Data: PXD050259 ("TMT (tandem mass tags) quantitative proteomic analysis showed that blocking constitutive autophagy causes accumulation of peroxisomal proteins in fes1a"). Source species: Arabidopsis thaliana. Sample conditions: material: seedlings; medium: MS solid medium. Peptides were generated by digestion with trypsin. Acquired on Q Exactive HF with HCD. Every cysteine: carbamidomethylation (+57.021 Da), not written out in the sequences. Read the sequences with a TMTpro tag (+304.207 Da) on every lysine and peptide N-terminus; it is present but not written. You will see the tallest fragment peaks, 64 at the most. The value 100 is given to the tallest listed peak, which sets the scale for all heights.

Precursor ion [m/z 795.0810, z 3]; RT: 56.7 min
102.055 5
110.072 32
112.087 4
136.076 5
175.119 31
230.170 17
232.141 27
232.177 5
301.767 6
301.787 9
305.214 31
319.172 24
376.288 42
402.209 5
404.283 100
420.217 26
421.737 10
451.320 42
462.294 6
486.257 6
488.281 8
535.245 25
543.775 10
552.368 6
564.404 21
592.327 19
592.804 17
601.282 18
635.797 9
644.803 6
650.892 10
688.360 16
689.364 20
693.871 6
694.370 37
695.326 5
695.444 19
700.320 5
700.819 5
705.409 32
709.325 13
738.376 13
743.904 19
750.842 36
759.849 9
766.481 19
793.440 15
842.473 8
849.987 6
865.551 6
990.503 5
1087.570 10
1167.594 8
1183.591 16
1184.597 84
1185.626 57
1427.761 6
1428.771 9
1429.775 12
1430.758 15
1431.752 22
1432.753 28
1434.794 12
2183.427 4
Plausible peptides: {"DTAIHEDDSETVAMIK": "confident, 99%"}
Modifications: only the fixed ones
Formula: C89[13C]14H169N21[15N]4O36S
Precursor mass error: -0.9 ppm
Intensity explained: 31%
Cleavages seen: 13 of 15
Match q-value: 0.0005
Measured neutral mass: 2382.221 Da
Ions assigned:
451.320 → y1+
564.404 → y2+
695.444 → y3+
766.481 → y4+
865.551 → y5+
592.327 → b3+
705.409 → b4+
842.473 → b5+
421.737 → b5++
486.257 → b6++
543.775 → b7++
601.282 → b8++
644.803 → b9++
709.325 → b10++
759.849 → b11++
635.797 → b9-H2O++
700.320 → b10-H2O++
750.842 → b11-H2O++
102.055 → imm E
110.072 → imm H
305.214 → tag ion
700.819 → b10-H2O++ M+1